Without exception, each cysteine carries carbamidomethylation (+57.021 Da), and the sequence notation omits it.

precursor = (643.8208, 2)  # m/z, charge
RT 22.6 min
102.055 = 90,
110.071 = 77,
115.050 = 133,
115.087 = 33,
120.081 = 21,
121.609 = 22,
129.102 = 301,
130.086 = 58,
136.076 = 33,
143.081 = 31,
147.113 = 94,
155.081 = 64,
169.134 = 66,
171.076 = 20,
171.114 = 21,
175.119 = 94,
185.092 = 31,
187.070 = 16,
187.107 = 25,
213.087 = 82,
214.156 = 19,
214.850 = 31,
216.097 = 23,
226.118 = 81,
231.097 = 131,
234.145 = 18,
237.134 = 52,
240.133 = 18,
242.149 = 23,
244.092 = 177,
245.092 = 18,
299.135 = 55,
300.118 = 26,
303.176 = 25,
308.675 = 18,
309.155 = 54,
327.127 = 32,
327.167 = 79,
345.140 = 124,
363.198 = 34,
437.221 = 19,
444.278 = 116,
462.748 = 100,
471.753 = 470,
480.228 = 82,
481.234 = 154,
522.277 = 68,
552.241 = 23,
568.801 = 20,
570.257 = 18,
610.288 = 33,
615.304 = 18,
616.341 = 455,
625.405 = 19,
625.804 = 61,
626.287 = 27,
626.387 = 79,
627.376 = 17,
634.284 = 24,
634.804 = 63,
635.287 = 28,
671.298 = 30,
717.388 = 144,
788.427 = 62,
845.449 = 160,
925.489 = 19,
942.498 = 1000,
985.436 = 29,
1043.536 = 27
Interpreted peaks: imm(E) 102.06 | b2 115.05 | internal PG 155.08 | y1 175.12 | internal GE 187.07 | internal VS 187.11 | internal ET-H2O 213.09 | a3 216.10 | internal PGA 226.12 | internal ET 231.10 | b3 244.09 | b4-H2O 327.13 | internal TPGA 327.17 | b4 345.14 | y3 363.20 | y10-H2O 2+ 462.75 | y10 2+ 471.75 | y11 2+ 522.28 | b7-H2O 552.24 | b7 570.26 | y13 2+ 615.30 | y6 616.34 | b8 671.30 | y7 717.39 | y8 788.43 | y9 845.45 | y10 942.50 | y11 1043.54
Proposed sequence: GGETPGATPGVSTR, 0.99
Chemical formula: C52H87N17O21 | Monoisotopic mass: 1285.6262 Da | Cleavages seen: 10 of 13 | Observed mass: 1285.627 Da

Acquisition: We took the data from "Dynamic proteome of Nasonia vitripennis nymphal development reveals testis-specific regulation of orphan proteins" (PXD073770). The biological source of the sample is Nasonia vitripennis. The proteins were cleaved with trypsin. Tandem mass spectra were obtained on Q Exactive HF.